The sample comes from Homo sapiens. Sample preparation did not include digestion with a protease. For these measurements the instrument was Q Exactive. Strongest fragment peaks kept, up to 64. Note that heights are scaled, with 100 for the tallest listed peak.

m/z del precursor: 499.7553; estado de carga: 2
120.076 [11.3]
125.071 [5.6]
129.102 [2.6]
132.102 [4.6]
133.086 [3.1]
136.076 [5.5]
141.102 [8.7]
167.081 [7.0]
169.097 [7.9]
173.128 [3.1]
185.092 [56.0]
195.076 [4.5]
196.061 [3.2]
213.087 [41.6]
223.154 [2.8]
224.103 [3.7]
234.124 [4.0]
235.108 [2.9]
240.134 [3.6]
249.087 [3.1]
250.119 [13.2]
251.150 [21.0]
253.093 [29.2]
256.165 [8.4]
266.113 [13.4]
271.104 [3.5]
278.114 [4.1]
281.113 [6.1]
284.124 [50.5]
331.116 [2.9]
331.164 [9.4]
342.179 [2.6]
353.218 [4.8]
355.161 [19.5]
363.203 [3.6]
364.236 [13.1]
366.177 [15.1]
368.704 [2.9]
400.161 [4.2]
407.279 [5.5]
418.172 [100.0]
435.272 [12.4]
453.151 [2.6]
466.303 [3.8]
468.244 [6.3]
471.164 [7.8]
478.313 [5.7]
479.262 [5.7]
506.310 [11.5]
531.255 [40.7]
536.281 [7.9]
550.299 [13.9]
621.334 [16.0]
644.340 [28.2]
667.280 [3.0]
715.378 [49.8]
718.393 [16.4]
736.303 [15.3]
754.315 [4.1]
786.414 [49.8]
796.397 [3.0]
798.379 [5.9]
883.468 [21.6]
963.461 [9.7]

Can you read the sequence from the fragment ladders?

The precursor at m/z 499.7553 with charge 2+ has a neutral mass of 997.496 Da.

y ions: C-terminus first, starting mass water plus a proton (19.018):
y2 281.113: +262.095 = a gap consistent with D + F, or M + M
y3 418.172: +137.059 = H
y4 531.255: +113.083 = L/I
y5 644.340: +113.085 = L/I
y6 715.378: +71.038 = A
y7 786.414: +71.036 = A
y8 883.468: +97.054 = P
Final y -> MH+: 115.04 = D

The b ladder begins at 1.007 (a proton) and is read from the N-terminus:
b2 213.087: +212.080 = a gap consistent with D + P
b3 284.124: +71.037 = A
b4 355.161: +71.037 = A
b5 468.244: +113.083 = L/I
b7 718.393: +250.149 = a gap consistent with H + L/I
The last b ion falls 262.10 short of MH+ minus water, which corresponds to a gap consistent with D + F, or M + M

Sequence with mass gaps: DPAALLH[gap 262.095]. Any L could be I.

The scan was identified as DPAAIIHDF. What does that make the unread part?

262.095 Da is DF, whose residues add up to 262.095.
Whole peptide: calculated 997.487 Da, measured 997.496.

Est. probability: 99%
Matched peaks: {"418.172": "y3", "185.092": "a2", "284.124": "b3", "715.378": "y6", "786.414": "y7", "213.087": "b2", "531.255": "y4", "253.093": "int. HD", "644.340": "y5", "883.468": "y8", "251.150": "int. IH", "355.161": "b4", "718.393": "b7", "366.177": "int. IHD", "266.113": "b3-H2O", "364.236": "int. IIH", "435.272": "int. AIIH", "141.102": "int. PA-CO", "256.165": "int. AAI", "169.097": "int. PA", "468.244": "b5", "281.113": "y2", "479.262": "int. IIHD", "353.218": "int. PAAI", "195.076": "b2-H2O", "400.161": "y3-H2O", "466.303": "int. PAAII", "240.134": "int. PAA", "223.154": "int. IH-CO"}